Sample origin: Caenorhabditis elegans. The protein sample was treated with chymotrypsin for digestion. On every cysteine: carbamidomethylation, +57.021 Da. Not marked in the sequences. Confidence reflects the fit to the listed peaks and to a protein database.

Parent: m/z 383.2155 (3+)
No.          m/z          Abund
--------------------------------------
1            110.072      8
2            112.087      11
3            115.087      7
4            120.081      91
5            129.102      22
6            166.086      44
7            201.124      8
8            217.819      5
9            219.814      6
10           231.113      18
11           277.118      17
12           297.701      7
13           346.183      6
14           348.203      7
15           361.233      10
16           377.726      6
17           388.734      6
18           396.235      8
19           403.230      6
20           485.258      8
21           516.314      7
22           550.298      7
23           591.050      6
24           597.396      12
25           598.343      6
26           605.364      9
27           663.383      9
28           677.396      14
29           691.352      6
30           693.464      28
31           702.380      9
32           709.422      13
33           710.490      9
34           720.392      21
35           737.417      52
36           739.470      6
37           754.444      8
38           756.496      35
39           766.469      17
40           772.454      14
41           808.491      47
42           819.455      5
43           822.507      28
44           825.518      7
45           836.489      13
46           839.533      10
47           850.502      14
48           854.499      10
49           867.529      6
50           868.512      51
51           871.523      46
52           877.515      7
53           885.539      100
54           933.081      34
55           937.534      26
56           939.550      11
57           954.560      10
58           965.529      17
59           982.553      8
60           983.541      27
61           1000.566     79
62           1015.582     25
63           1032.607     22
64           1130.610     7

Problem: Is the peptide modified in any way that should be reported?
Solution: No, none to report.

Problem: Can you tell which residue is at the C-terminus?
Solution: F, phenylalanine.

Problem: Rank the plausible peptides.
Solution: DGRRIRVEF
Confidence: 99%

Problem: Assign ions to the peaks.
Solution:
* 112.087 = immonium R-NH3
* 120.081 = immonium F
* 166.086 = y1
* 277.118 = y2-H2O
* 377.726 = b6²⁺
* 485.258 = b4
* 550.298 = y4
* 598.343 = b5
* 663.383 = y5
* 737.417 = b6-NH3
* 754.444 = b6
* 836.489 = b7-NH3
* 954.560 = a8
* 965.529 = b8-NH3
* 982.553 = b8
* 1015.582 = y8-NH3
* 1032.607 = y8